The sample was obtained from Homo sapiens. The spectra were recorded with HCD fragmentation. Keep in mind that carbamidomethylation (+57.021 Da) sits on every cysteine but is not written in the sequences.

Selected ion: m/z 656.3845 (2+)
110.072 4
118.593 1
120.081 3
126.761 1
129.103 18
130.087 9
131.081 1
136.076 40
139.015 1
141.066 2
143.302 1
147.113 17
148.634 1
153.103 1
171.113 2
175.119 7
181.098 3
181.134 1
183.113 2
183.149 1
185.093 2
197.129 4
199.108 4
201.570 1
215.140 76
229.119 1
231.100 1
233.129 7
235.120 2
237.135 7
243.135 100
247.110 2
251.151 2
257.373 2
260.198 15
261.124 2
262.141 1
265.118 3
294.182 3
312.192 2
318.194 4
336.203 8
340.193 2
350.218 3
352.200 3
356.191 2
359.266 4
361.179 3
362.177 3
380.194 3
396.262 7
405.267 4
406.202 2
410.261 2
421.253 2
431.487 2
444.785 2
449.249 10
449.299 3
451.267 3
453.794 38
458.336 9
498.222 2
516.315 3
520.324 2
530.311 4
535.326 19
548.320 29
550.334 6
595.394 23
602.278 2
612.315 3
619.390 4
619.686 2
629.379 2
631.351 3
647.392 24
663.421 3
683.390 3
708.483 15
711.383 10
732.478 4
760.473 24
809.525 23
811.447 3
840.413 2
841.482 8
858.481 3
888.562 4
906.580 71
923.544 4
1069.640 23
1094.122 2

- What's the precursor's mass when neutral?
  (m/z − 1.00728) × 2 = 1310.754 Da.

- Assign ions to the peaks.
  110.072 -> imm H | 129.103 -> y(1)-H2O | 130.087 -> y(1)-NH3 | 136.076 -> imm Y | 147.113 -> y(1) | 171.113 -> int. PT-CO | 181.098 -> int. PT-H2O | 199.108 -> int. PT | 215.140 -> a(2) | 233.129 -> int. YP-CO | 237.135 -> int. HV | 243.135 -> b(2) | 251.151 -> int. LH | 260.198 -> y(2) | 261.124 -> int. YP | 294.182 -> int. PTL-H2O | 312.192 -> int. PTL | 336.203 -> int. HVV | 350.218 -> int. LHV | 352.200 -> int. TLH | 359.266 -> y(3) | 396.262 -> y(7)-H2O++ | 405.267 -> y(7)++ | 406.202 -> b(3) | 444.785 -> y(8)-H2O++ | 449.249 -> int. PTLH | 451.267 -> int. TLHV | 453.794 -> y(8)++ | 458.336 -> y(4) | 535.326 -> y(9)++ | 548.320 -> int. PTLHV | 595.394 -> y(5) | 647.392 -> int. PTLHVV | 708.483 -> y(6) | 809.525 -> y(7) | 888.562 -> y(8)-H2O | 906.580 -> y(8) | 1069.640 -> y(9)

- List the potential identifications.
  IEYPTLHVVLK (prob. 0.90)

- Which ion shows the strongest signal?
  The ion b(2) accounts for m/z 243.135: the first 2 residues (IE), charge 1+.